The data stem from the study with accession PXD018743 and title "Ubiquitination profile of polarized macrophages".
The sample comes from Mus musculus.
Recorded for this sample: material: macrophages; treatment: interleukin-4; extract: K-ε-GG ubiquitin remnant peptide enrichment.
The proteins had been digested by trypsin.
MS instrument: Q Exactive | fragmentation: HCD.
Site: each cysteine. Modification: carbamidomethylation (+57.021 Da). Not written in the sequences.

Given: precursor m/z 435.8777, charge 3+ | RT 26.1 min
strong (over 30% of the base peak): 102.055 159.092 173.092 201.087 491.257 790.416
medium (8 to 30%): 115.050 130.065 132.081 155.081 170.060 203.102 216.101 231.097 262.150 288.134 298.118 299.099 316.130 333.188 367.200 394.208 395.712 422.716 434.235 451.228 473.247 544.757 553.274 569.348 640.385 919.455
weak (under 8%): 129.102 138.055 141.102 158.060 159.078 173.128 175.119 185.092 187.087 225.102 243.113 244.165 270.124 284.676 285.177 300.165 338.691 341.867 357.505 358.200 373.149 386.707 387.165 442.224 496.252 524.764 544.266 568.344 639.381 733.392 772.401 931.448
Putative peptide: AEWEGK(gg)GTASR
Reliability: high
Mods: a diglycine remnant of ubiquitin on K6; Calculated monoisotopic mass: 1304.6109 Da; Explained intensity: 66%; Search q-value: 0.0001; Protein: WD repeat-containing protein 26 (Wdr26, Q8C6G8); Residues: 249-259; Protein's organism: Mus musculus; Precursor neutral mass: 1304.611 Da; Order not shown by the fragments: A1-E2
Fragment matches: 102.055: imm E, 159.078: GT internal, 159.092: imm W, 173.092: a2, 175.119: y1, 201.087: b2, 262.150: y2, 288.134: EW-CO internal, 298.118: EW-H2O internal, 300.165: GK(gg) internal, 316.130: EW internal, 333.188: y3, 358.200: y6-H2O^2+, 367.200: y6^2+, 373.149: WEG internal, 386.707: y7-H2O^2+, 387.165: b3, 395.712: y7^2+, 434.235: y4, 451.228: y8-H2O^2+, 473.247: y5-H2O, 491.257: y5, 544.266: y9-H2O^2+, 544.757: y9-NH3^2+, 553.274: y9^2+, 733.392: y6, 772.401: y7-H2O, 790.416: y7, 919.455: y8